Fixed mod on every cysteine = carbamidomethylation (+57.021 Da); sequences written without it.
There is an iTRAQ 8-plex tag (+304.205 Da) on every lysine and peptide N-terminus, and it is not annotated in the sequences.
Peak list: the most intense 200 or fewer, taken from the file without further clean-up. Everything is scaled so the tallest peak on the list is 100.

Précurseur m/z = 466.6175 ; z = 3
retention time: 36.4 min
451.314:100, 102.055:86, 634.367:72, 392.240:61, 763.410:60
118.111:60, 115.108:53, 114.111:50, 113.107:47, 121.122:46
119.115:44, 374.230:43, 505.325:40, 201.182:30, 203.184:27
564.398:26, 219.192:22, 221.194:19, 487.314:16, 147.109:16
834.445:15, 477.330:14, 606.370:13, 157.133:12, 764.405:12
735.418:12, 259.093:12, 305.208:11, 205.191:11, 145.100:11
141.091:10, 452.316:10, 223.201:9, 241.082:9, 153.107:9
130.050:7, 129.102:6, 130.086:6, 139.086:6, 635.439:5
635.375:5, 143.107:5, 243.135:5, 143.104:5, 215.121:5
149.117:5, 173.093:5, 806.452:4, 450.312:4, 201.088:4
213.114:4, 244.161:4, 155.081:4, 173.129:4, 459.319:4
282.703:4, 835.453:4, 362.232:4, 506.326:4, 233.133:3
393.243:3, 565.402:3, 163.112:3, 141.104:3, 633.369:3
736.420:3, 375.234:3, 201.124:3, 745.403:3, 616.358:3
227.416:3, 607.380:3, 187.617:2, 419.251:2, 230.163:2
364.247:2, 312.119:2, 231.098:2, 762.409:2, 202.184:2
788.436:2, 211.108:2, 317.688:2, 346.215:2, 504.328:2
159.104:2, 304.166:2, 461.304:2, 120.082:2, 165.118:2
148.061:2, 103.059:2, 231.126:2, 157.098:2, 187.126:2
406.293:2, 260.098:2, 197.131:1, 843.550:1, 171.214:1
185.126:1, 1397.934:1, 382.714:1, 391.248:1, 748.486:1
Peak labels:
| m/z | ion |
|---|---|
| 451.314 | y1 +K |
| 564.398 | y2 +L |
| 282.703 | y2^2+ |
| 635.439 | y3 +A |
| 392.240 | b1 +S |
| 505.325 | b2 +L |
| 634.367 | b3 +E |
| 763.410 | b4 +E |
| 834.445 | b5 +A |
| 374.230 | y4-17^2+ |
| 487.314 | b2-18 |
| 616.358 | b3-18 |
| 745.403 | b4-18 |
| 364.247 | a1 |
| 477.330 | a2 |
| 606.370 | a3 |
| 735.418 | a4 |
| 806.452 | a5 |
| 157.133 | AL-28 internal |
| 173.093 | EA-28 internal |
| 185.126 | AL internal |
| 201.088 | EA internal |
| 241.082 | EE-18 internal |
| 259.093 | EE internal |
| 102.055 | Imm-E |
| 305.208 | whole tag |
| 113.107 | reporter |
| 114.111 | reporter |
| 115.108 | reporter |
| 118.111 | reporter |
| 119.115 | reporter |
| 121.122 | reporter |
| 103.059 | Imm-E 13C |
| 260.098 | EE internal 13C |
| 393.243 | b1 13C |
| 452.316 | y1 13C |
| 506.326 | b2 13C |
| 565.402 | y2 13C |
| 635.375 | b3 13C |
| 736.420 | a4 13C |
| 835.453 | b5 13C |
Candidates:
1) SLEEALK (confidence 0.98)
Elemental formula: C48[13C]14H108N14[15N]2O19
Calculated mass: 1396.8387 Da
Bonds covered: 6 of 6
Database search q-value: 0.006

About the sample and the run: Source organism: Capra hircus. The study compares ovarian protein abundance between prepubertal and pubertal goats of an indigenous breed to find proteins linked to puberty onset. Left ovaries from three prepubertal and three pubertal goats were labelled with iTRAQ, pooled and analysed together by LC-MS/MS. Sample details: strain: Anhui white goat; material: ovary; itraq mix: prepubertal and pubertal ovaries. Protease used: trypsin. Instrument | Q Exactive HF.